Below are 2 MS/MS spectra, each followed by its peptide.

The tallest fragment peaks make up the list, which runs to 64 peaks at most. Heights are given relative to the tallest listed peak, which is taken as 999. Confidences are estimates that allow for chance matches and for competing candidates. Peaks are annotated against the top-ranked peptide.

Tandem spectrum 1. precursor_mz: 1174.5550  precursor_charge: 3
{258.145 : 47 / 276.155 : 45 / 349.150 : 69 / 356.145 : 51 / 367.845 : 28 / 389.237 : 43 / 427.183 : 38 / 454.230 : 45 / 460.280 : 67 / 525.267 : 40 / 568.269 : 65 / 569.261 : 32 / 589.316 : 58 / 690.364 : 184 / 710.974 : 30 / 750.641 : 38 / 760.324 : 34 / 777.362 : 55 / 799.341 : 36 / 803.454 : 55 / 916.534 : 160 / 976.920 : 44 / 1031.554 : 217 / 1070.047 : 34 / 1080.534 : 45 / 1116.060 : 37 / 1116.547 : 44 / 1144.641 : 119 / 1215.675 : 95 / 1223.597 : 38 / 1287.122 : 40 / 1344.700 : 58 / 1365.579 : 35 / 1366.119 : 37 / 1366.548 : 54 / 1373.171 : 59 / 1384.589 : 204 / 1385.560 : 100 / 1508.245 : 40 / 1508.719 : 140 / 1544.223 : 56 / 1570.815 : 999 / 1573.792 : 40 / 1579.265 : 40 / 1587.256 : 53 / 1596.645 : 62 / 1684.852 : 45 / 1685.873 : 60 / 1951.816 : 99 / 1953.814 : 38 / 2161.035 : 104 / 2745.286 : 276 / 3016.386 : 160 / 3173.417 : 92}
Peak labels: y_2 276.155; y_3 389.237; y_4 460.280; y_5 589.316; y_6 690.364; y_7 803.454; y_8 916.534; y_9 1031.554; y_10 1144.641; y_11 1215.675; y_12 1344.700; y_14 1570.815; y_15 1684.852; y_19 2+ 1080.534; y_20 2+ 1116.060; y_24 2+ 1287.122; y_26 2745.286; y_26 2+ 1373.171; y_29 2+ 1508.245; y_31 2+ 1587.256; b_3 349.150; b_8 777.362; b_17 1596.645; b_20 1951.816; y_2-H2O 258.145; b_8-NH3 760.324; internal-PEE 356.145; internal-PEEA 427.183; y_20 2+ iso1 1116.547; y_15 iso1 1685.873
Peptide candidates:
1. YGQSAGNVGDEGGVAPDIQNPEEALDLITEAIEK, carrying a sodium ion in place of a proton (+21.982 Da) at an undetermined site: 90%
Species: Sordaria macrospora

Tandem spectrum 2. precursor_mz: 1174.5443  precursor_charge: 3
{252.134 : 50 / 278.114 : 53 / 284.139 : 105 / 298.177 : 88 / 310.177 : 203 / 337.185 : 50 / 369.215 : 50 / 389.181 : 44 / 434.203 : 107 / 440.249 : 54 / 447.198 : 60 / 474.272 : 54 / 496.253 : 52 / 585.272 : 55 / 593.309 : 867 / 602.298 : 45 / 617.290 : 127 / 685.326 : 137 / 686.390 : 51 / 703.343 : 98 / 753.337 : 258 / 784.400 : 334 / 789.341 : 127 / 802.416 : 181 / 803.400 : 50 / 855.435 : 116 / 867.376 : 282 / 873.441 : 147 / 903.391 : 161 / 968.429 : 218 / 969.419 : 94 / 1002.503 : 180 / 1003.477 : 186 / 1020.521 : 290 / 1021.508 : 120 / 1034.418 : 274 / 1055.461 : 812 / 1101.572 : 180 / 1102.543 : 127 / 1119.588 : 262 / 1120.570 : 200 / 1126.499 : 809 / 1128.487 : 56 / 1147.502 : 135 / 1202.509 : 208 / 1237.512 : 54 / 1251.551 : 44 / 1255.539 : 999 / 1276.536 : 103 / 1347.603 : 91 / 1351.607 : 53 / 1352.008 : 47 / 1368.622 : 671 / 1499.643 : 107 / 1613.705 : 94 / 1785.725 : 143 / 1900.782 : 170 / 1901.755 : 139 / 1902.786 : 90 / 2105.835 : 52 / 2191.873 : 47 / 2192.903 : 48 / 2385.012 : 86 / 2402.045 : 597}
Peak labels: y_2 310.177; y_3 496.253; y_4 593.309; y_5 753.337; y_6 867.376; y_7 968.429; y_8 1055.461; y_9 1126.499; y_10 1255.539; y_11 1368.622; y_12 1499.643; y_13 1613.705; y_15 1785.725; y_16 1900.782; y_19 2191.873; y_21 2402.045; b_4 434.203; b_6 602.298; b_7 703.343; b_8 802.416; b_9 873.441; b_10 1020.521; b_11 1119.588; y_10-H2O 1237.512; y_11-NH3 1351.607; y_21-NH3 2385.012; b_6-NH3 585.272; b_7-H2O 685.326; b_8-H2O 784.400; b_9-H2O 855.435; b_10-H2O 1002.503; b_10-NH3 1003.477; b_11-H2O 1101.572; b_11-NH3 1102.543; internal-YN 278.114; internal-PW 284.139; internal-PIS 298.177; internal-PATV 369.215; internal-PATVA 440.249; internal-PWY 447.198; internal-PISGFN[Deamidated] 617.290; y_7 iso1 969.419; b_10 iso1 1021.508; y_16 iso1 1901.755; y_16 iso2 1902.786; y_19 iso1 2192.903
Peptide candidates:
1. VGYNPATVAFVPISGFN[Deamidated]GDNMLEASTNC[Carbamidomethyl]PWYK picked at isotope +1: 90%
Mods: deamidation on N17 and carbamidomethylation on C28; Calculated mass: 3519.6115 Da; Species: Sordaria macrospora

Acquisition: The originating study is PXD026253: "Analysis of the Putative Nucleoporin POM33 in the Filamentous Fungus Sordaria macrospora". Organism(s): Sordaria macrospora. Recorded for this sample: material: mycelium; medium: biomalt maize medium (BMM), liquid; time: 3 days growth; extract: anti-TagRFP-T pulldown, in-gel tryptic digest. Proteins were cut into peptides with trypsin. Instrument: Q Exactive HF. The software merged each recognised isotope cluster into one peak at charge 1.